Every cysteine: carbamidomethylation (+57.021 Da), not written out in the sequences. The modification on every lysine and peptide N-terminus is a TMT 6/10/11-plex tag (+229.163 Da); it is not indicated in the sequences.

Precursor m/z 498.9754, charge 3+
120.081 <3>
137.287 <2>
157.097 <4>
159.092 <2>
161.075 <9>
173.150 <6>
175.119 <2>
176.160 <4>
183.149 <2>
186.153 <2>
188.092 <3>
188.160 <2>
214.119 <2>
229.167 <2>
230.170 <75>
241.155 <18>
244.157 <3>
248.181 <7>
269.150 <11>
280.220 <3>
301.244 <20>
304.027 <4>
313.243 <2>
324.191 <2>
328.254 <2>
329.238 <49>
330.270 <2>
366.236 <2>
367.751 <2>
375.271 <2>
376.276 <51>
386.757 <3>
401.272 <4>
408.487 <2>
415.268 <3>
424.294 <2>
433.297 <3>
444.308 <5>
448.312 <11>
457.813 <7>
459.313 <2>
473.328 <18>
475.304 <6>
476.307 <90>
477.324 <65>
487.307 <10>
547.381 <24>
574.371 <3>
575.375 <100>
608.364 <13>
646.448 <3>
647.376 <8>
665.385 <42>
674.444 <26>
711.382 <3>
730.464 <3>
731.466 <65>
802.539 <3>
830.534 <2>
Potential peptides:
- VFVVGVGMTK, 0.99
Modified residues: only the fixed ones
Molecular formula: C64[13C]8H121N13[15N]2O16S
Monoisotopic mass: 1493.9046 Da
Error: -0.1 ppm
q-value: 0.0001
Protein's organism: Mus musculus
Precursor neutral mass: 1493.904 Da
Assignments: 120.081 (Imm-F); 157.097 (internal VG); 214.119 (internal GVG); 230.170 (intact tag); 301.244 (a1); 324.191 (y4-H2O++); 329.238 (b1); 376.276 (y1); 448.312 (a2); 459.313 (y2-H2O); 476.307 (b2); 477.324 (y2); 547.381 (a3); 575.375 (b3); 608.364 (y3); 646.448 (a4); 647.376 (y4-H2O); 665.385 (y4); 674.444 (b4); 731.466 (b5); 802.539 (a6); 830.534 (b6)

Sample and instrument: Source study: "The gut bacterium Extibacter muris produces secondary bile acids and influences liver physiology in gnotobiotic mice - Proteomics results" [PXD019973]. Taxon: Mus musculus. Sample conditions: material: liver. Digested with trypsin. Which instrument? Q Exactive HF.